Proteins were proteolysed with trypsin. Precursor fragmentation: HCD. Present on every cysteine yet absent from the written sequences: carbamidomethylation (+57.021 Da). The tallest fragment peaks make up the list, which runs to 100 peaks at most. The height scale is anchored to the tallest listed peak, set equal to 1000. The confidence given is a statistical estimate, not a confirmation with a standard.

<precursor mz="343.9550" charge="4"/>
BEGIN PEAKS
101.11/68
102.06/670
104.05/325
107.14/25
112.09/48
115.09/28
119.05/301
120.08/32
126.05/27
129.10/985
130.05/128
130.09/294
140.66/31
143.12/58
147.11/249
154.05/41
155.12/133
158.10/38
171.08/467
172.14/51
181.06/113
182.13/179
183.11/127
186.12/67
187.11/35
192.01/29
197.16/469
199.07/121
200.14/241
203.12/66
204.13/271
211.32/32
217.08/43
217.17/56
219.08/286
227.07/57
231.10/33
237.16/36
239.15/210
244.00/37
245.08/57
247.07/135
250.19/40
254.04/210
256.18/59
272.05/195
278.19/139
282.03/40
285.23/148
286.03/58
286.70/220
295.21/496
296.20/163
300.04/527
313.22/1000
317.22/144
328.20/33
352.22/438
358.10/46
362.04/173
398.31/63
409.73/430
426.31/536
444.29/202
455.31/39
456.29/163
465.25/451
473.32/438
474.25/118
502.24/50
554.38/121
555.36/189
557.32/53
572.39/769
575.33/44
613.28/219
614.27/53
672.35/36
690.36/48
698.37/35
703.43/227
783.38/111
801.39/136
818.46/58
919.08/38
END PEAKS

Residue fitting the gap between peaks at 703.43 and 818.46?
The two peaks differ by 115.03; this matches aspartate (D), residue mass 115.03.

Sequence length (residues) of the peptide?
Number of residues: 12.

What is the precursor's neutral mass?
Neutral mass: 1371.791 Da; formula: (m/z − 1.00728) × 4.

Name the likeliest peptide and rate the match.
{"KAILEDMVRLGK": "almost certain, 99%"}

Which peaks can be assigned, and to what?
147.11 is y1 | 204.13 is y2 | 317.22 is y3 | 473.32 is y4 | 237.16 is y4^2 | 572.39 is y5 | 286.70 is y5^2 | 703.43 is y6 | 352.22 is y6^2 | 818.46 is y7 | 409.73 is y7^2 | 474.25 is y8^2 | 200.14 is b2 | 313.22 is b3 | 426.31 is b4 | 129.10 is y1-H2O | 130.09 is y1-NH3 | 186.12 is y2-H2O | 187.11 is y2-NH3 | 455.31 is y4-H2O | 456.29 is y4-NH3 | 278.19 is y5-NH3^2 | 465.25 is y8-H2O^2 | 182.13 is b2-H2O | 183.11 is b2-NH3 | 295.21 is b3-H2O | 296.20 is b3-NH3 | 101.11 is a1 | 172.14 is a2 | 285.23 is a3 | 398.31 is a4 | 217.08 is ED-CO internal | 219.08 is DM-CO internal | 227.07 is ED-H2O internal | 245.08 is ED internal | 247.07 is DM internal | 256.18 is VR internal | 502.24 is DMVR internal | 102.06 is E immonium | 104.05 is M immonium | 112.09 is R-NH3 immonium